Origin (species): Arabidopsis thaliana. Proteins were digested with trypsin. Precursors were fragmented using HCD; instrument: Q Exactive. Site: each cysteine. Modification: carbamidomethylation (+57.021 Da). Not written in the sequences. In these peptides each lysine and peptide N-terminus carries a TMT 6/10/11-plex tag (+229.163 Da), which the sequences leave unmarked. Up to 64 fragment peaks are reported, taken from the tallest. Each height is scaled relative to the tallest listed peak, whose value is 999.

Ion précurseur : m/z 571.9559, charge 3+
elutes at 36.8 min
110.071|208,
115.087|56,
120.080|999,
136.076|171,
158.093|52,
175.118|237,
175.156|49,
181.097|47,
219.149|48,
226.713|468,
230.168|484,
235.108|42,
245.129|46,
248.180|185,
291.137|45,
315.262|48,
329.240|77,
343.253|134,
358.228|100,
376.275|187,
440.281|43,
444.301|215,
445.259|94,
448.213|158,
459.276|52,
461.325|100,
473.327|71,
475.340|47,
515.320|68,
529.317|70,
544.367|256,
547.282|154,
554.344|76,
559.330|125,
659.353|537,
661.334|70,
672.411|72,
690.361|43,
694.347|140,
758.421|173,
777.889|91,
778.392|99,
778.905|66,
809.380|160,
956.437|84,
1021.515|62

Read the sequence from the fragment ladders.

Precursor (3+) at m/z 571.9559: neutral mass 1712.846 Da.

The y ladder begins at 19.018 (water plus a proton) and is read from the C-terminus:
y1 175.118: +156.100 = R
y(n) 448.213: +273.095 = possibly C(+57.02) + L/I, or S + W
y(n) 547.282: +99.069 = V
y(n) 694.347: +147.065 = F
y(n) 809.380: +115.033 = D
y(n) 956.437: +147.057 = F
MH+ - last y ion: 757.42 = a gap of unknown composition

The b ladder begins at 1.007 (a proton) and is read from the N-terminus:
b1 358.228: +357.221 = Q with the terminal +229.16
b2 445.259: +87.031 = S
b4 659.353: +214.094 = possibly D + V
b5 758.421: +99.068 = V

Putting the steps together: QS[214.094]VFDFV[273.095]R. This is not a full sequence.

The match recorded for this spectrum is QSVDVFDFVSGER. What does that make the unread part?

214.094: VD, 214.095 by calculation
273.095: SGE, 273.096 by calculation
Total: 1712.857 Da calculated, 1712.846 Da from the precursor.

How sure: very strong
Peak labels:
175.118  y1
181.097  y3++
448.213  y4
547.282  y5
694.347  y6
809.380  y7
956.437  y8
358.228  b1
445.259  b2
659.353  b4
758.421  b5
158.093  y1-NH3
120.080  imm(F)
230.168  cleaved tag